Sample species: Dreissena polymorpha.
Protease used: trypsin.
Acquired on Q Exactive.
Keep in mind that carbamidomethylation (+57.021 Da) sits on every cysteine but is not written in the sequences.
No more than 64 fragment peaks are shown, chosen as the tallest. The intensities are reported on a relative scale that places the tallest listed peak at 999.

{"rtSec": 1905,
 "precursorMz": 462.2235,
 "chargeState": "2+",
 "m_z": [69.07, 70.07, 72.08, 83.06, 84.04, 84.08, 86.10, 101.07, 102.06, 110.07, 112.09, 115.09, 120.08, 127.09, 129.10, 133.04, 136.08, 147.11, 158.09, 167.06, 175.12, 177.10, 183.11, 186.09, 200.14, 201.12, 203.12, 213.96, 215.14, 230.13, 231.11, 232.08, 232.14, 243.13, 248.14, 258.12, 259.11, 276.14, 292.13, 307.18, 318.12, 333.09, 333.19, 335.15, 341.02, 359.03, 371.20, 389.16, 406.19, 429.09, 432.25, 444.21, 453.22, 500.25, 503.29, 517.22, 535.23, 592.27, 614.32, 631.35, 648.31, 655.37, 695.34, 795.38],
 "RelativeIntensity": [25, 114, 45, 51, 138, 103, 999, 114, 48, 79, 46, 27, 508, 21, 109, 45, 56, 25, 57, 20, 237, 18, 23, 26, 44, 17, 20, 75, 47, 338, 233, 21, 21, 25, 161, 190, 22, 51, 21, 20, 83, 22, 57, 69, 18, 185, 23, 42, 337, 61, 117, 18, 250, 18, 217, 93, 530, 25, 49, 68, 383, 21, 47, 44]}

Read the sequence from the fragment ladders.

Charge 2+ and m/z 462.2235 put the neutral mass of the precursor at 922.432 Da.

Starting from water plus a proton (19.018), the y series reads from the C-terminus:
y1 175.12: +156.10 = R
y2 335.15: +160.03 = C(+57.02)
y3 406.19: +71.04 = A
y4 535.23: +129.04 = E
y5 648.31: +113.08 = L/I
y6 795.38: +147.07 = F
From the last y ion up to MH+: 128.06 = Q

Match = QFIEACR, mass (calc.) = 922.433 Da. Caveat: nothing in these steps tells L from I.

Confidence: 0.99
Peaks accounted for:
84.04,imm(E-H2O)
86.10,imm(L/I)
101.07,a1
102.06,imm(E)
112.09,imm(R-NH3)
120.08,imm(F)
133.04,imm(C(cam))
158.09,y1-NH3
175.12,y1
215.14,IE-CO internal
232.08,AC internal
243.13,IE internal
248.14,a2
258.12,b2-H2O
259.11,b2-NH3
276.14,b2
318.12,y2-NH3
335.15,y2
371.20,b3-H2O
389.16,y3-NH3
406.19,y3
453.22,precursor-H2O 2+
500.25,b4-H2O
517.22,y4-H2O
535.23,y4
648.31,y5
795.38,y6